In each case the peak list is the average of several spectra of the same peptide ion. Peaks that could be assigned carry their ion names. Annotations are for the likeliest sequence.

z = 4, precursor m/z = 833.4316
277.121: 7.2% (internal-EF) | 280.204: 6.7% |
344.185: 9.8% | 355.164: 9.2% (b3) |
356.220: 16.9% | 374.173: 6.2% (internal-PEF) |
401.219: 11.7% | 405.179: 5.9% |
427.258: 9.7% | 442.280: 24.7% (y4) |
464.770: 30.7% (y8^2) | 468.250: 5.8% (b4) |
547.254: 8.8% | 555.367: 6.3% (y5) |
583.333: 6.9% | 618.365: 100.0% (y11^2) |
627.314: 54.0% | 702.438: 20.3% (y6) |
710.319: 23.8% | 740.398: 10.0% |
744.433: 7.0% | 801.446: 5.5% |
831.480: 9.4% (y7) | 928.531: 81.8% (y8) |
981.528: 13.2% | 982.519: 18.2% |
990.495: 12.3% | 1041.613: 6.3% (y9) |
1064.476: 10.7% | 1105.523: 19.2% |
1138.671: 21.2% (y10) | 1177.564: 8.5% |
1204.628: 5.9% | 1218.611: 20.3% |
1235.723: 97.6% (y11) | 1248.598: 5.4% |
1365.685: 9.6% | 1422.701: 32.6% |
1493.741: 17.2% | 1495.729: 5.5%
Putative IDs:
  PQEIAC[Carbamidomethyl]IIVEPVAGNMNC[Carbamidomethyl]VPPLPEFLPGLR: 0.90
Modified residues: carbamidomethylation on C6 and carbamidomethylation on C18
Intensity explained: 55%
Protein's organism: Escherichia coli
Residues whose order the peaks leave open: P1-E3, A5-V19, P27-R30

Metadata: The specimen is from Escherichia coli. Fragmentation used: HCD.